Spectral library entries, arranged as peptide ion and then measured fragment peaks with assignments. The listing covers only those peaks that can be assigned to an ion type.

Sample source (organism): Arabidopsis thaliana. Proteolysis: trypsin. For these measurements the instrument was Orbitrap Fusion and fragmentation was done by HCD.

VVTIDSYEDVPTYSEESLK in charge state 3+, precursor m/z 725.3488
136.075[164] <Imm-Y>
171.113[117] <int PT-CO>
171.149[267] <a2+>
187.144[119] <int TI-CO>
199.108[105] <int PT>
199.144[180] <b2+>
215.139[55] <int TI>
245.077[50] <int ED>
282.181[111] <b3-H2O+>
300.192[139] <b3+>
330.166[107] <int TID>
347.229[82] <y3+>
395.266[64] <b4-H2O+>
408.140[79] <int YED>
476.272[83] <y4+>
495.172[91] <int DSYE>
527.258[468] <y9++>
528.303[57] <b5+>
597.324[50] <b6-H2O+>
605.314[66] <y5+>
692.345[233] <y6+>
707.287[70] <int PTYSEE>
760.383[65] <b7-H2O+>
855.408[381] <y7+>
956.456[387] <y8+>
1004.456[61] <b9-H2O+>
1022.465[124] <b9+>
1035.496[208] <y9-H2O+>
1053.507[999] <y9+>
1267.604[45] <y11+>
Estimated probability: 99%

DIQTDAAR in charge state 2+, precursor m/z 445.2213
84.044[84] <Imm-Q-NH3>
86.096[161] <Imm-L/I>
88.039[38] <a1+>
101.071[108] <Imm-Q>
158.092[60] <y1-NH3+>
175.119[186] <y1+>
201.123[999] <a2+>
229.119[48] <b2+>
246.157[98] <y2+>
317.194[278] <y3+>
322.162[224] <y6-H2O++>
432.221[130] <y4+>
533.269[321] <y5+>
626.276[46] <b6-H2O+>
643.316[119] <y6-H2O+>
661.326[428] <y6+>
Estimated probability: 99%

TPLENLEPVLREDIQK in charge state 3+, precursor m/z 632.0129
129.102[271] <y1-H2O+>
130.086[142] <y1-NH3+>
147.113[249] <y1+>
171.113[394] <a2+>
183.149[495] <int PL-CO>
199.108[333] <b2+>
211.144[217] <int PL>
228.134[167] <int NL>
257.161[116] <y2-H2O+>
275.171[156] <y2+>
312.193[178] <b3+>
340.185[156] <int PLE>
357.177[307] <int LEN>
388.252[152] <y3+>
441.233[213] <b4+>
549.320[583] <y9++>
567.317[112] <int PLENL>
598.333[999] <y15+++>
613.839[264] <y10++>
670.387[296] <y11++>
710.384[277] <int PVLRED>
727.404[643] <y12++>
753.899[307] <b13++>
782.921[166] <y13-H2O++>
783.422[251] <y13-H2O++ isotope>
791.926[894] <y13++>
797.405[199] <b7+>
848.469[779] <y14++>
896.990[190] <y15++>
1080.599[200] <y9-NH3+>
1097.632[949] <y9+>
1226.676[206] <y10+>
Estimated probability: 99%

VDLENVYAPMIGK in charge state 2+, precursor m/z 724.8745
136.075[148] <Imm-Y>
147.112[283] <y1+>
186.123[125] <y2-H2O+>
187.108[178] <a2+>
204.135[234] <y2+>
215.101[181] <b2+>
243.134[211] <int LE>
244.092[150] <int EN>
317.219[239] <y3+>
328.189[119] <b3+>
342.183[119] <int PMI>
357.177[194] <int LEN>
358.160[142] <int DLE>
545.312[999] <y5+>
554.255[140] <b5-NH3+>
571.276[156] <b5+>
616.347[340] <y6+>
779.413[670] <y7+>
878.486[187] <y8+>
992.529[373] <y9+>
Estimated probability: 99%